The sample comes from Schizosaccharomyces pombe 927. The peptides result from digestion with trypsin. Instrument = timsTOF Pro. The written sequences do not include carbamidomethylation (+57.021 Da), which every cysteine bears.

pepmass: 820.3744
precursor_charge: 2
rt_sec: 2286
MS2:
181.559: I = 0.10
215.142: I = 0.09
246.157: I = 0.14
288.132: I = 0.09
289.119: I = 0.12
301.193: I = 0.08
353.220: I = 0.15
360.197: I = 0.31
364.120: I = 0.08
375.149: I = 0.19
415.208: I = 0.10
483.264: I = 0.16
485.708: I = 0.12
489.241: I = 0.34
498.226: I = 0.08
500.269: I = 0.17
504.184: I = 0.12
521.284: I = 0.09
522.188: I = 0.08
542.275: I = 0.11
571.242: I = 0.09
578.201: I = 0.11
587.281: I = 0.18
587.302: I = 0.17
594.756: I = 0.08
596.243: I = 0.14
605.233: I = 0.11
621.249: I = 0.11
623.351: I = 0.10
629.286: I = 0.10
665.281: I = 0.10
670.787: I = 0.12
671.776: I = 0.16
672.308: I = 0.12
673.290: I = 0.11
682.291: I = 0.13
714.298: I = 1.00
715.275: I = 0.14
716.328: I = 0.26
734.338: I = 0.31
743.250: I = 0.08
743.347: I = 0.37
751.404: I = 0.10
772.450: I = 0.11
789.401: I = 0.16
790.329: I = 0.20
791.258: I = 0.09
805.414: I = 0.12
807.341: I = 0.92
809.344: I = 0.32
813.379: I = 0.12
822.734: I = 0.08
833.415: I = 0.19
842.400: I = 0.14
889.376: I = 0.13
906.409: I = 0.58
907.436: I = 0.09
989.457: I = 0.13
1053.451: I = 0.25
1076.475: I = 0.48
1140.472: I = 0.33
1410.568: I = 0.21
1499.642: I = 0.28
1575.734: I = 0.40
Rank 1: LVSAESM(ox)VGM(ox)NENAR, firm
Chemical formula: C64H110N20O26S2; Intensity explained: 57%; Bonds covered: 9 of 14; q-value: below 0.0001; Protein: Vesicular-fusion protein sec18 (sec18, Q9P7Q4)
Identified fragments:
246.16 → y2
353.22 → b4-H2O
360.20 → y3
364.12 → ESM(ox) internal
375.15 → SAES internal
489.24 → y4
500.27 → b5
587.30 → b6
670.79 → y12++
714.30 → y13++
716.33 → b7-H2O
734.34 → b7
743.35 → y7-CH4SO
790.33 → y7-NH3
805.41 → a8
807.34 → y7
833.42 → b8
889.38 → y8-NH3
906.41 → y8
1053.45 → y9
1076.48 → y10-CH4SO
1140.47 → y10
1410.57 → y13-NH3